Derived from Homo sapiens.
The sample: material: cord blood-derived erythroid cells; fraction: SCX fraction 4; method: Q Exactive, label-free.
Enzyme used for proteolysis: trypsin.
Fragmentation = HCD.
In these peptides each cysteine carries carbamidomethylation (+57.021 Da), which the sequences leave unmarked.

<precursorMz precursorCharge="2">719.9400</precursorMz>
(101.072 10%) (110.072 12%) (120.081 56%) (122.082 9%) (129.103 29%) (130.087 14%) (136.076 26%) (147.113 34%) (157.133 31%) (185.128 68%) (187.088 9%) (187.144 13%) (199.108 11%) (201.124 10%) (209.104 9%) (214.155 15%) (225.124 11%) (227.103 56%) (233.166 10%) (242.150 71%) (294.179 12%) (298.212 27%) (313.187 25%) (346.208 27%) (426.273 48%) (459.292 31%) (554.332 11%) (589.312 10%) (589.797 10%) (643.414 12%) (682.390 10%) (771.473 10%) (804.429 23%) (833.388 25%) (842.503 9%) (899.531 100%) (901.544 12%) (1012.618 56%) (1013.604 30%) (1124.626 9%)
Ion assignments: 147.113 y1, 346.208 y4, 459.292 y5, 643.414 y7, 771.473 y8, 842.503 y9, 899.531 y10, 1012.618 y11, 185.128 b2, 298.212 b3, 426.273 b4, 129.103 y1-H2O, 130.087 y1-NH3, 201.124 y2-NH3, 157.133 a2, 214.155 internal-IQ-CO, 242.150 internal-IQ, 313.187 internal-AIQ, 101.072 immonium Q
Ranking:
1) LAIQLGAQALLGAAK as its M+1 isotope (prob. 90%)
Calculated mass: 1436.8715 Da; Matched intensity: 63%; Protein: Pyrroline-5-carboxylate reductase 2 (PYCR2, Q96C36); Taxon: Homo sapiens; Observed mass: 1437.865 Da (M+1 peak)